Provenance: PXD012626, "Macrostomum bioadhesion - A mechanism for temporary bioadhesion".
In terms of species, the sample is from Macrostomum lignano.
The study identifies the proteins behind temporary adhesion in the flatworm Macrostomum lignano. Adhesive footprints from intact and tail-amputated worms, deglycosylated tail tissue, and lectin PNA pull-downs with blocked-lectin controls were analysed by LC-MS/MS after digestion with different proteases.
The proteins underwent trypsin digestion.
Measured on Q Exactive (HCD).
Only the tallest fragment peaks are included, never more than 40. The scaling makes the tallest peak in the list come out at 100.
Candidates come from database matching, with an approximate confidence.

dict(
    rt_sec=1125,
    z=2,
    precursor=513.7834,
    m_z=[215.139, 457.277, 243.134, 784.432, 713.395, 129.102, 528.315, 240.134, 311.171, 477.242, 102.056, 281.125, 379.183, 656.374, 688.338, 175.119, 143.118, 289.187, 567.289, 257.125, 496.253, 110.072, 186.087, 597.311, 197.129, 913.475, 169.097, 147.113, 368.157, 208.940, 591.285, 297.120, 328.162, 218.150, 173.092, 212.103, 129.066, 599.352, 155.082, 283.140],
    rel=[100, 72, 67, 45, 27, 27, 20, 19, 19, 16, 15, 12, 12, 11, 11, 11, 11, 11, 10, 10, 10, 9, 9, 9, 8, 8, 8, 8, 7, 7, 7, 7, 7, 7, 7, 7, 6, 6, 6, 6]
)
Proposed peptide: IEAGGAAPAAAK (prob. 0.99)
Modifications: none
Theoretical neutral mass: 1025.5506 Da
Explained intensity: 73%
Bond coverage: 10 of 11
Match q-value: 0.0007
Fragment matches: 215.139 is a2; 457.277 is y5; 243.134 is b2; 784.432 is y10; 713.395 is y9; 129.102 is y1-18; 528.315 is y6; 240.134 is int AAP; 311.171 is int AAPA; 102.056 is imm E; 656.374 is y8; 289.187 is y3; 257.125 is int AGGA; 186.087 is int AGG; 913.475 is y11; 169.097 is int AP; 147.113 is y1; 218.150 is y2; 129.066 is int AG; 599.352 is y7